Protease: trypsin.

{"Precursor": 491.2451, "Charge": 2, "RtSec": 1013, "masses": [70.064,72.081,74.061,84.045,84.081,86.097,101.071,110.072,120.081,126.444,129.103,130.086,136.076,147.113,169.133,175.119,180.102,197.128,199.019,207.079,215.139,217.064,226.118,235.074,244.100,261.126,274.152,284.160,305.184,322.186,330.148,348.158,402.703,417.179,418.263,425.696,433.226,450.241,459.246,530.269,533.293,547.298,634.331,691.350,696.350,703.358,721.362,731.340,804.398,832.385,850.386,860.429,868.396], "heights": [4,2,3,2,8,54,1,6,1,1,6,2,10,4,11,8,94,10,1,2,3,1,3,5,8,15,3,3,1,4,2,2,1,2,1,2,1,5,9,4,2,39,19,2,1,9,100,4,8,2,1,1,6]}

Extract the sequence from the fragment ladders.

Precursor (2+) at m/z 491.2451: neutral mass 980.476 Da.

y ions read from the C-terminal end; the starting point is water plus a proton (19.018):
y1 175.119: +156.101 = R
y2 322.186: +147.067 = F
y3 450.241: +128.055 = Q
y4 547.298: +97.057 = P
y5 634.331: +87.033 = S
y6 721.362: +87.031 = S
y7 868.396: +147.034 = M(+15.99)
From the end of the y ladder to the whole peptide (MH+): 113.09 = L/I

b ions, from the N-terminus, starting at a proton (1.007):
b2 261.126: +260.119 = maybe L/I + M(+15.99), or P + Y; order not shown
b3 348.158: +87.032 = S

The peptide LM(ox)SSPQFR is the match, with a theoretical mass of 980.475 Da. The mass differences alone cannot distinguish L from I.

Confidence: 99%
Marked peaks:
70.064 → Imm-P
84.045 → Imm-Q-NH3
86.097 → Imm-L/I
101.071 → Imm-Q
120.081 → Imm-F
175.119 → y1
197.128 → b2-CH4SO
207.079 → internal M(ox)S-CO
217.064 → internal M(ox)S-H2O
226.118 → internal PQ
235.074 → internal M(ox)S
261.126 → b2
274.152 → y4 2+
284.160 → b3-CH4SO
322.186 → y2
330.148 → b3-H2O
348.158 → b3
417.179 → b4-H2O
425.696 → y7-H2O 2+
450.241 → y3
459.246 → precursor-CH4SO 2+
530.269 → y4-NH3
547.298 → y4
634.331 → y5
721.362 → y6
804.398 → y7-CH4SO
850.386 → y7-H2O
868.396 → y7